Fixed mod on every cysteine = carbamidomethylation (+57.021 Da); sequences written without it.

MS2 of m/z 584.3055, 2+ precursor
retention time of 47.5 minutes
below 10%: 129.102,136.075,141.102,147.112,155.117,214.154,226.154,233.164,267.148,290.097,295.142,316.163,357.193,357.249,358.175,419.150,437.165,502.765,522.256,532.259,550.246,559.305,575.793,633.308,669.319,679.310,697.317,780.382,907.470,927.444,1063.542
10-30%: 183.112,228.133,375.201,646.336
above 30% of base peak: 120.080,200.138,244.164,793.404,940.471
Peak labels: 147.112 (y1 +K) | 244.164 (y2 +P) | 357.249 (y3 +I) | 559.305 (y5 +SD) | 646.336 (y6 +S) | 793.404 (y7 +F) | 940.471 (y8 +F) | 228.133 (b2 +NL) | 375.201 (b3 +F) | 129.102 (y1-H2O) | 226.154 (y2-H2O) | 357.193 (b3-H2O) | 358.175 (b3-NH3) | 679.310 (b6-NH3) | 200.138 (a2) | 575.793 (prec-NH3^2) | 267.148 (internal-FF-CO) | 290.097 (internal-SSD) | 295.142 (internal-FF) | 437.165 (internal-FSSD) | 120.080 (imm(F))
First choice: NLFFSSDIPK, firm
Theoretical neutral mass: 1166.5972 Da; Error: -0.6 ppm; Backbone bonds with an ion: 7 of 9; Source protein: UDP-glucose 6-dehydrogenase (sqv-4, Q19905); Protein positions: 73-82; Measured neutral mass: 1166.596 Da; Residues whose order the peaks leave open: N1-L2, S6-D7

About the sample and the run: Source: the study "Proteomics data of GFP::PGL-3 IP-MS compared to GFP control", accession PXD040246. This one is from Caenorhabditis elegans. Recorded for this sample: material: embryos; treatment: heat stress (26 °C); extract: GFP-Trap immunoprecipitation. The protease here was trypsin. Instrument: Orbitrap Exploris 480, HCD.